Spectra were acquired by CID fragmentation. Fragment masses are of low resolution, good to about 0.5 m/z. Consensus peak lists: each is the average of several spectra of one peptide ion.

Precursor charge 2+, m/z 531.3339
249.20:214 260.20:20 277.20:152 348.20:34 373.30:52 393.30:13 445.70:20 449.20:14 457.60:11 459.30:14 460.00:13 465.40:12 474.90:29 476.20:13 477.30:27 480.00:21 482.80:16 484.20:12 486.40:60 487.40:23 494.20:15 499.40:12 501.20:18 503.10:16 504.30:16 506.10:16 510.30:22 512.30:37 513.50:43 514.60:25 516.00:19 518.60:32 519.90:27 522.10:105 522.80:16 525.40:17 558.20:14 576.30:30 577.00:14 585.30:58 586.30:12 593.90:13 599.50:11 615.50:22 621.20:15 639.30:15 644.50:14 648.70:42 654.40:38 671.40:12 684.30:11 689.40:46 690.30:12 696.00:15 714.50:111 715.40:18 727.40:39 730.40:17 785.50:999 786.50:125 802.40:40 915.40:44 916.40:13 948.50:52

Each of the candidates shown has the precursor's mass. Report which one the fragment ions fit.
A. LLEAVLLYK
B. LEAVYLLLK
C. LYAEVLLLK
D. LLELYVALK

Choice C (LYAEVLLLK).

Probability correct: 99%
Fragment annotation:
- 373.30: y3
- 486.40: y4
- 714.50: y6
- 785.50: y7
- 948.50: y8
- 474.90: y8^2
- 277.20: b2
- 348.20: b3
- 477.30: b4
- 576.30: b5
- 689.40: b6
- 802.40: b7
- 249.20: a2
- 522.10: precursor-18^2
- 487.40: y4 13C
- 690.30: b6 13C
- 715.40: y6 13C
- 786.50: y7 13C